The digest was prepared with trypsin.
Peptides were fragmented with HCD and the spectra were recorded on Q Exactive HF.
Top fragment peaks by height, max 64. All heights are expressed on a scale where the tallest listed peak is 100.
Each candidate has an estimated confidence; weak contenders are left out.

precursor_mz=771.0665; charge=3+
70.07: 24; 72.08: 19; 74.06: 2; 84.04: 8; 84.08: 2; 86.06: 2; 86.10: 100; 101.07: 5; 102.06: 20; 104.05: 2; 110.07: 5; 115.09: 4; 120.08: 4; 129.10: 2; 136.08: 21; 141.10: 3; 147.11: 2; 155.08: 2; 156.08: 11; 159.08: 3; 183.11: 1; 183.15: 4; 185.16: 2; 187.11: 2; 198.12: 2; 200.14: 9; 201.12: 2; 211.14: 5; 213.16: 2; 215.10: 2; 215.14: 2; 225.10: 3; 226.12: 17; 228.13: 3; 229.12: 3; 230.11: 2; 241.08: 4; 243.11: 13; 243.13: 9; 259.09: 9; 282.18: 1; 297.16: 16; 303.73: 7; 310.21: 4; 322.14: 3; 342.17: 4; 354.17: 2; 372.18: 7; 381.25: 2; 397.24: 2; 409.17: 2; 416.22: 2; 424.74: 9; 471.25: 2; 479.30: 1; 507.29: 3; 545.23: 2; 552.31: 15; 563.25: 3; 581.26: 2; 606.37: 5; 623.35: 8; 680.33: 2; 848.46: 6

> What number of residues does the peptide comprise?
22 residues in total.

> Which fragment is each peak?
156.08: y1
243.11: y2
228.13: y4++
552.31: y5
623.35: y6
848.46: y8
424.74: y8++
159.08: b2
322.14: b3
409.17: b4
581.26: b6
680.33: b7
225.10: y2-H2O
416.22: y8-NH3++
563.25: b6-H2O
74.06: a1
183.15: internal-PI-CO
185.16: internal-VL-CO
187.11: internal-VS
198.12: internal-PQ-CO
201.12: internal-VE-CO
211.14: internal-PI
213.16: internal-VL
215.14: internal-LE-CO
226.12: internal-PQ
229.12: internal-VE
241.08: internal-EE-H2O
243.13: internal-LE
259.09: internal-EE
282.18: internal-LAP
297.16: internal-APQ
310.21: internal-PIV
354.17: internal-LEE-H2O
372.18: internal-LEE
381.25: internal-APIV
397.24: internal-PIVS
471.25: internal-EVLE
507.29: internal-PQAPI
70.07: P immonium
72.08: V immonium
84.04: E-H2O immonium
86.10: L/I immonium
101.07: Q immonium
102.06: E immonium
110.07: H immonium
136.08: Y immonium

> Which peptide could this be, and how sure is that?
TGYSTAVEVLEELAPQAPIVSH (high)

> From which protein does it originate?
DNA polymerase I (polA, A0ABM9MRW5), residues 571 to 592.

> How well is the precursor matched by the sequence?
Theoretical m/z 771.0654; mass error +1.4 ppm.

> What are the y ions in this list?
y1, y2, y4, y5, y6 and y8.

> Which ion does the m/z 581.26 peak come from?
m/z 581.26, ion b6, the first 6 residues (TGYSTA), charge 1+.